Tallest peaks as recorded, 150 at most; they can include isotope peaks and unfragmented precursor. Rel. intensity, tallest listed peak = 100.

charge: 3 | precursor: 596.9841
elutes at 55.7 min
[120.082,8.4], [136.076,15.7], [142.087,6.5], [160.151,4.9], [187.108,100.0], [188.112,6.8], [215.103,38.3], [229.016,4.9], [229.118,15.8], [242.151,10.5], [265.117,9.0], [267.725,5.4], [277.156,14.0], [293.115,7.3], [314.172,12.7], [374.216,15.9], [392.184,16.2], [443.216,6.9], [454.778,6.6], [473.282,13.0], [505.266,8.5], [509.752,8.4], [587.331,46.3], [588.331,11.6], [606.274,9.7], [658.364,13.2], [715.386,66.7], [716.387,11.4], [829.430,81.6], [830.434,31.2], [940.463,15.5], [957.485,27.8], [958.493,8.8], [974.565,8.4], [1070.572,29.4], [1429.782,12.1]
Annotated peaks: 374.216 [y3] | 473.282 [y4] | 587.331 [y5] | 658.364 [y6] | 715.386 [y7] | 829.430 [y8] | 957.485 [y9] | 1070.572 [y10] | 215.103 [b2] | 314.172 [b3] | 443.216 [b4] | 606.274 [b5] | 940.463 [y9-NH3] | 187.108 [a2] | 229.118 [int. VE] | 242.151 [int. LQ] | 265.117 [int. EY-CO] | 277.156 [int. YL] | 293.115 [int. EY] | 392.184 [int. VEY] | 505.266 [int. VEYL] | 136.076 [Imm-Y] | 188.112 [a2 M+1] | 588.331 [y5 M+1] | 716.387 [y7 M+1] | 830.434 [y8 M+1] | 958.493 [y9 M+1]
Top candidate: DVVEYLLQNGANVQAR (prob. 99%)
Molecular formula: C77H125N23O26; Precursor error: +7.7 ppm; Cleavages seen: 12 of 15; From protein: Poly [ADP-ribose] polymerase tankyrase-2 (TNKS2, Q9H2K2); Species: Homo sapiens; Neutral mass: 1787.930 Da

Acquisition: The sample derives from Homo sapiens. Enzymatic digestion was performed using trypsin. Acquired with HCD fragmentation.